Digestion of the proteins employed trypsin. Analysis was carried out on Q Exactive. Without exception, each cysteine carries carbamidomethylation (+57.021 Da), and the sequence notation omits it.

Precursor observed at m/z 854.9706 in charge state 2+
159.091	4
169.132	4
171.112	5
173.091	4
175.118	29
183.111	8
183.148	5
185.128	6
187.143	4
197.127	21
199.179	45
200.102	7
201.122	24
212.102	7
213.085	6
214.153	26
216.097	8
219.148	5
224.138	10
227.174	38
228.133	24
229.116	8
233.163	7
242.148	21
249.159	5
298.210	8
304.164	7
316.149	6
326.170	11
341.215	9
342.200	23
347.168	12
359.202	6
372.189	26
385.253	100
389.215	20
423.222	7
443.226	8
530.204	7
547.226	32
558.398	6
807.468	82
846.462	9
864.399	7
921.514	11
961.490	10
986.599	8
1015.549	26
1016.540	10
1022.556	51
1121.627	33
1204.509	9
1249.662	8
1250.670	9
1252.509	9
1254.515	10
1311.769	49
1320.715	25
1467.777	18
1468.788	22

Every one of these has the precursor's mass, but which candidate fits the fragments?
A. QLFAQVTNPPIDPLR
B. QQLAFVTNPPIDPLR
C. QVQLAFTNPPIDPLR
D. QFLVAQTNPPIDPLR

A, i.e. QLFAQVTNPPIDPLR.

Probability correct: 0.99
Annotation: 385.253 y3, 807.468 y7, 1022.556 y9, 1121.627 y10, 175.118 y1, 372.189 b3-NH3, 214.153 a2, 1320.715 y12, 228.133 internal-QV, 201.122 internal-VT, 1468.788 y13 13C, 242.148 b2, 389.215 b3, 1467.777 y13, 347.168 internal-FAQ, 326.170 internal-PID, 921.514 y8, 224.138 b2-H2O, 846.462 precursor-NH3²⁺, 443.226 b4-NH3, 216.097 internal-TN, 183.111 internal-VT-H2O, 229.116 internal-ID, 423.222 internal-PPID, 200.102 internal-AQ, 212.102 internal-NP, 213.085 internal-DP